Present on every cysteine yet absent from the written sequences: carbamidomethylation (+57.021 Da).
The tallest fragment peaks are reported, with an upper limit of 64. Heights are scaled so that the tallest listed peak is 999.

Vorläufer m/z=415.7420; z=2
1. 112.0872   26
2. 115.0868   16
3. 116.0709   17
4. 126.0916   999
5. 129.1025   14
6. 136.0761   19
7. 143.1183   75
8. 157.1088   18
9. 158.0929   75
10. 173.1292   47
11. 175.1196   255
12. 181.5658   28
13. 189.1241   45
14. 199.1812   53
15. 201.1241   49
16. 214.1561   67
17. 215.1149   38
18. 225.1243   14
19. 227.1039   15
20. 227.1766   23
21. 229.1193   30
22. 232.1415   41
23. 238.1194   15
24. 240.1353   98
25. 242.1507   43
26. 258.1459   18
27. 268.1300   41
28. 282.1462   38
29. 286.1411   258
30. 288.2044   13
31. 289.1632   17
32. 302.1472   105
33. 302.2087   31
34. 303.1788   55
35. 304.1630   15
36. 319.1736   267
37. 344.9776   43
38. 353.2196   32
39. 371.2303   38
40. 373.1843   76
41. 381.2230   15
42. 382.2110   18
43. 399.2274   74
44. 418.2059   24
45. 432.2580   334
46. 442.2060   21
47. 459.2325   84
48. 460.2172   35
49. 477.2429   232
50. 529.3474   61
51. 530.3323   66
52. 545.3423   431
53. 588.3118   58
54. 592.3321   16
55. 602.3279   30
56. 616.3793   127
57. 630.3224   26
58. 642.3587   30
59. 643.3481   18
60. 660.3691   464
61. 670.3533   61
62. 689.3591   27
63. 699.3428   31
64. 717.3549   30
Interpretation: K(ac)DIISGR
Probability: 90%
Theoretical neutral mass: 829.4658 Da; Precursor mass error: +4.4 ppm; Cleavages seen: 6 of 6; Protein: Periodic tryptophan protein 2 (PWP2, P25635); Protein positions: 557-563
Marked peaks:
immonium R-NH3 112.0872
immonium K(ac)-NH3 126.0916
a1 143.1183
y1-H2O 157.1088
y1-NH3 158.0929
int(IS-CO) 173.1292
y1 175.1196
int(II-CO) 199.1812
int(IS) 201.1241
y2-NH3 215.1149
int(II) 227.1766
int(DI) 229.1193
y2 232.1415
a2 258.1459
b2-H2O 268.1300
b2 286.1411
y3-NH3 302.1472
y3 319.1736
a3 371.2303
b3 399.2274
y4 432.2580
y5 545.3423
y6-H2O 642.3587
y6-NH3 643.3481
y6 660.3691

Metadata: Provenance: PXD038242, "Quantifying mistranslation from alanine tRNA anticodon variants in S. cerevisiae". Sample from Saccharomyces cerevisiae. The sample: material: cells; medium: medium lacking leucine and uracil. The proteins were cleaved with trypsin. Precursors were fragmented using HCD; instrument: Orbitrap Eclipse.